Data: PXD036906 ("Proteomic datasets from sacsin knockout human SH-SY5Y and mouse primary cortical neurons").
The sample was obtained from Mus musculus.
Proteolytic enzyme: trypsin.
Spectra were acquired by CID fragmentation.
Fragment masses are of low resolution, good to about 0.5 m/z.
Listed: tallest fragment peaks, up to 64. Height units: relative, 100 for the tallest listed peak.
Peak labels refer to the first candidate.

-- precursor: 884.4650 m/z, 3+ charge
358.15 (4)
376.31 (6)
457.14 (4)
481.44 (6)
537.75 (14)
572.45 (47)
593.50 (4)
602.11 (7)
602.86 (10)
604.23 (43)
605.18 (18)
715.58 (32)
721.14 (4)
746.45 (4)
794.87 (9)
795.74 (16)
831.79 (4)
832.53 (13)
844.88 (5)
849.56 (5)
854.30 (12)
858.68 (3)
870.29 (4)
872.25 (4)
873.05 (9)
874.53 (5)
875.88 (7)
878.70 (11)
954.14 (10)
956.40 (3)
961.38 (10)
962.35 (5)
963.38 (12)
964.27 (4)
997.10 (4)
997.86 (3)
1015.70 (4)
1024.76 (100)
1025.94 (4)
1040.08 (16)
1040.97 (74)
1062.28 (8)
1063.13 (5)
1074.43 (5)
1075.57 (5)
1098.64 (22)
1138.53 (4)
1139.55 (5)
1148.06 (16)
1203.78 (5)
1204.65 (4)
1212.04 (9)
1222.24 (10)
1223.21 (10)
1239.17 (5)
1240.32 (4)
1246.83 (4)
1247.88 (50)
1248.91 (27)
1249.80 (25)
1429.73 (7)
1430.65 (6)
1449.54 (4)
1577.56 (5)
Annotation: y1 at 376.31, b2 at 457.14, y4 2+ at 481.44, y5 2+ at 537.75, b3 at 572.45, b9-H2O 2+ or y6 2+ at 602.86, y3 at 604.23, y3 isotope at 605.18, y8 2+ at 715.58, b5 at 746.45, y9 2+ at 795.74, y10 2+ at 844.88, precursor-H2O 3+ at 878.70, y4 at 961.38, y4 isotope at 962.35, b7 at 963.38, b7 isotope at 964.27, y13 2+ at 997.10, b14 2+ at 1024.76, y14 2+ at 1040.97, b8 at 1062.28, b8 isotope at 1063.13, y5 at 1074.43, y16 2+ at 1148.06, y6 at 1203.78, y6 isotope at 1204.65, b9 at 1222.24, b9 isotope at 1223.21, y8 at 1429.73, y8 isotope at 1430.65, b12 at 1577.56
Best hit: [TMT6plex]-QVDSSGC[Carbamidomethyl]VC[Carbamidomethyl]PEELK[TMT6plex]PMK[TMT6plex] (confidence 0.99)
Modifications: a TMT 6/10/11-plex tag on the N-terminus, carbamidomethylation on C7, carbamidomethylation on C9, a TMT 6/10/11-plex tag on K14 and a TMT 6/10/11-plex tag on K17 | Calculated monoisotopic mass: 2650.3737 Da | Mass error: -0.2 ppm | Explained intensity: 63% | Neutral mass: 2650.373 Da | Order not fixed by the main ion series: G6-C7, P10-E11, P15-M16